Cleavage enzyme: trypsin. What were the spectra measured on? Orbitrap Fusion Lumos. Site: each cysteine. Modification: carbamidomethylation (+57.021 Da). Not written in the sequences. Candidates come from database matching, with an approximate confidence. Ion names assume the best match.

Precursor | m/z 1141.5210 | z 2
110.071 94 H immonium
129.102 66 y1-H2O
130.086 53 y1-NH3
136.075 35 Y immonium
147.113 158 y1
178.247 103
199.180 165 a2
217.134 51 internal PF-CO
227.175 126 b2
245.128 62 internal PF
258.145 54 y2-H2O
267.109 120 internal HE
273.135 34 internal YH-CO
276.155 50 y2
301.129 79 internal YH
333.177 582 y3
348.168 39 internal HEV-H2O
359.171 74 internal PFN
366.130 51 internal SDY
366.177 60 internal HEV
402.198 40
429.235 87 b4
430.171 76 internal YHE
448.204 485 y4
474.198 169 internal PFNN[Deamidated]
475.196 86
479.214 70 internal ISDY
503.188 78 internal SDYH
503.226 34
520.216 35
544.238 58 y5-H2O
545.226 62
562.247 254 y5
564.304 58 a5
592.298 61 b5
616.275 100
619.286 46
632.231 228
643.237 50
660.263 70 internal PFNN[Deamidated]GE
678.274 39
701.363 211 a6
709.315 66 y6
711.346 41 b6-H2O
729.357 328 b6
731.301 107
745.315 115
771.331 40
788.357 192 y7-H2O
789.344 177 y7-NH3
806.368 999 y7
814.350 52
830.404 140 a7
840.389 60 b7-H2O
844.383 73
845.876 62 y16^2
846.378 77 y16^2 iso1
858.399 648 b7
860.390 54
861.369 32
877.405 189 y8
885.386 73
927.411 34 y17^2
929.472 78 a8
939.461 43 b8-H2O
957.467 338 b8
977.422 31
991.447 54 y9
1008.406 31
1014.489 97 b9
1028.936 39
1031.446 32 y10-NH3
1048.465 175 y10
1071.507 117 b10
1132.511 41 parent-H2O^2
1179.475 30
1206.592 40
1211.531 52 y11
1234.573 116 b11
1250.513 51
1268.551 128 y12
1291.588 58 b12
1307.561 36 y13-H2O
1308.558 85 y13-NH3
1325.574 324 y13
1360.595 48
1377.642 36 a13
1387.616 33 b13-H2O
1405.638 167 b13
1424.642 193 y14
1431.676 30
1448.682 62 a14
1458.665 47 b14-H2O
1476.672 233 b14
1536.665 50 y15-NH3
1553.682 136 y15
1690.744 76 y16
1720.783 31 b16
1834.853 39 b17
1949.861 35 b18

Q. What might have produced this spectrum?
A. LISDYHEVGGYGNAPFNN[Deamidated]GEK
Confidence: 99%

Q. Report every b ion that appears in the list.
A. b2, b4, b5, b6, b7, b8, b9, b10, b11, b12, b13, b14, b16, b17 and b18.

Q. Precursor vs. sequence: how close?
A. The m/z should be 1141.5216 in theory, so the error is -0.6 ppm.

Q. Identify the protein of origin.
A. Hemin-binding protein (CUB97_05925, A0A2M8M9F8), residues 42 to 62.

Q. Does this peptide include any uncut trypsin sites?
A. None present.